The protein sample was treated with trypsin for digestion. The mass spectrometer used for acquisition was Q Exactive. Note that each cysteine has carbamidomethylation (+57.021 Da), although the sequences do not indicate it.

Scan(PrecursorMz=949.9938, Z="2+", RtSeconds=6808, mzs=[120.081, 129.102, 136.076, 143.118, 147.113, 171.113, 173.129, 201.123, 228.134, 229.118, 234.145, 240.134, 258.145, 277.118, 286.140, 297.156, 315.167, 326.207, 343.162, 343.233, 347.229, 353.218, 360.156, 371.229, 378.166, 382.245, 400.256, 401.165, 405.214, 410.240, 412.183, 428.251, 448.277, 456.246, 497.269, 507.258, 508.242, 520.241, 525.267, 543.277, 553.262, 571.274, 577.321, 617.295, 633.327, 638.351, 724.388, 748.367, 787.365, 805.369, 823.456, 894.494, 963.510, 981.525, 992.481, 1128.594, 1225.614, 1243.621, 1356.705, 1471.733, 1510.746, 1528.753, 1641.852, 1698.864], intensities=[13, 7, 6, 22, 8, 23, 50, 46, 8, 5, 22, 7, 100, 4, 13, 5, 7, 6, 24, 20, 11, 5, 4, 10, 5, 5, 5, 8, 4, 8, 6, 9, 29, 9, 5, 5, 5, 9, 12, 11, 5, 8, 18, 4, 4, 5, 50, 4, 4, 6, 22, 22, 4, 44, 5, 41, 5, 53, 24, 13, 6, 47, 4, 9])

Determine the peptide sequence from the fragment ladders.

Precursor (2+) at m/z 949.9938: neutral mass 1897.973 Da.

Here is the y series, read from the C-terminus and starting from water plus a proton (19.018):
y1 147.113: +128.095 = K
y2 234.145: +87.032 = S
y3 347.229: +113.084 = L/I
y4 448.277: +101.048 = T
y5 577.321: +129.044 = E
y6 724.388: +147.067 = F
y7 823.456: +99.068 = V
y8 894.494: +71.038 = A
y9 981.525: +87.031 = S
y10 1128.594: +147.069 = F
y11 1243.621: +115.027 = D
y12 1356.705: +113.084 = L/I
y13 1471.733: +115.028 = D
y14 1528.753: +57.020 = G
y15 1641.852: +113.099 = L/I
y16 1698.864: +57.012 = G
The gap from the last y ion to the whole peptide (MH+) is 200.12, which corresponds to perhaps L/I + S, or T + V (order unknown)

b ladder (N-terminus first), start = proton (1.007):
b2 201.123: +200.116 = perhaps L/I + S, or T + V (order unknown)
b3 258.145: +57.022 = G
b4 371.229: +113.084 = L/I
b5 428.251: +57.022 = G
b6 543.277: +115.026 = D

Reading, N- to C-terminus: {200.116}GLGDLDFSAVFETLSK (unresolved stretches are given as masses). L = Leu or Ile.

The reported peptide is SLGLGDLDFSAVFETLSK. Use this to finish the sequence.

The gap of 200.116 is SL, calculated 200.116.
Calculated mass 1897.967 Da; observed 1897.973 Da.

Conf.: confident
Assigned peaks:
120.081 imm. F
129.102 y1-H2O
143.118 int LG-CO
147.113 y1
171.113 int LG
173.129 a2
201.123 b2
228.134 int GLG
229.118 int DL
234.145 y2
240.134 b3-H2O
258.145 b3
277.118 int FE
286.140 int LGD
343.162 int GLGD
343.233 a4
347.229 y3
353.218 b4-H2O
360.156 int FET-H2O
371.229 b4
378.166 int FET
400.256 a5
401.165 int GDLD
405.214 int FSAV
410.240 b5-H2O
428.251 b5
448.277 y4
525.267 b6-H2O
543.277 b6
577.321 y5
638.351 b7-H2O
724.388 y6
823.456 y7
894.494 y8
963.510 y9-H2O
981.525 y9
1128.594 y10
1225.614 y11-H2O
1243.621 y11
1356.705 y12
1471.733 y13
1510.746 y14-H2O
1528.753 y14
1641.852 y15
1698.864 y16